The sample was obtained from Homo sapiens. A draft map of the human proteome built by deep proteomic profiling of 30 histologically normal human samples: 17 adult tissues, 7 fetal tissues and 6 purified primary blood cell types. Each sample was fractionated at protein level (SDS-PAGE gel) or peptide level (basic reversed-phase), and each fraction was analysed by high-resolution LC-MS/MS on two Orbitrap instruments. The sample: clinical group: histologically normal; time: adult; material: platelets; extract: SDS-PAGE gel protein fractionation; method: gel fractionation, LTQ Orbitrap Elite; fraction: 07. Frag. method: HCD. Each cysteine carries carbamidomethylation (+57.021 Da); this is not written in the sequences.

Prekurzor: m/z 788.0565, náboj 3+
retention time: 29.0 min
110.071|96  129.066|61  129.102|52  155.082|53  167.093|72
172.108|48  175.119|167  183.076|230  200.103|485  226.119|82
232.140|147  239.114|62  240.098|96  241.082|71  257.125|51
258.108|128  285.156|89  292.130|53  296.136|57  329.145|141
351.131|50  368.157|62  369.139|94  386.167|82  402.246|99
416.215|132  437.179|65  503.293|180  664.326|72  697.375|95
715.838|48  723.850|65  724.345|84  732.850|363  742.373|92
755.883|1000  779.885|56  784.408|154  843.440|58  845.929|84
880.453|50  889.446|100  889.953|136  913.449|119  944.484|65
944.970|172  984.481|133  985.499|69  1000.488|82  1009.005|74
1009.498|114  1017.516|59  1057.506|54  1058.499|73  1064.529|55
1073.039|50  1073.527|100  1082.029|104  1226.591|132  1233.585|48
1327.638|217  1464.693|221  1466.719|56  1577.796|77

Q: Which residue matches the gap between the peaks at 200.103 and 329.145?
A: Measured gap 129.042 versus residue mass 129.043: a match to glutamate (E).

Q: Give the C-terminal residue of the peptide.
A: G (glycine).

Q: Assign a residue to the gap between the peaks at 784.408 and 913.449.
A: It works out to 129.041, which fits glutamate (E) (residue mass 129.043).

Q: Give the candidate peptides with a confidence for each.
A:
* AQEQQSLIHTNQAESHTAVGRG | 99%

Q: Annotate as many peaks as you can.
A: 232.140 is y2 | 697.375 is y7 | 784.408 is y8 | 913.449 is y9 | 984.481 is y10 | 1226.591 is y12 | 1327.638 is y13 | 664.326 is y13^2 | 1464.693 is y14 | 732.850 is y14^2 | 1577.796 is y15 | 845.929 is y16^2 | 889.446 is y17^2 | 1017.516 is y19^2 | 1082.029 is y20^2 | 200.103 is b2 | 329.145 is b3 | 723.850 is y14-H2O^2 | 724.345 is y14-NH3^2 | 944.484 is y18-H2O^2 | 944.970 is y18-NH3^2 | 1009.005 is y19-NH3^2 | 1073.039 is y20-H2O^2 | 1073.527 is y20-NH3^2 | 183.076 is b2-NH3 | 880.453 is b8-H2O | 1233.585 is b11-NH3 | 1057.506 is b20-NH3^2 | 172.108 is a2 | 239.114 is int(HT) | 240.098 is int(QE-H2O) | 257.125 is int(QQ) | 258.108 is int(QE) | 368.157 is int(QEQ-H2O) | 386.167 is int(QEQ) | 110.071 is H immonium | 889.953 is y17^2 M+1 | 1009.498 is y19-NH3^2 M+1

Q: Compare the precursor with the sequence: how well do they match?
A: The mass error is +2.3 ppm, as the calculated m/z is 788.0547.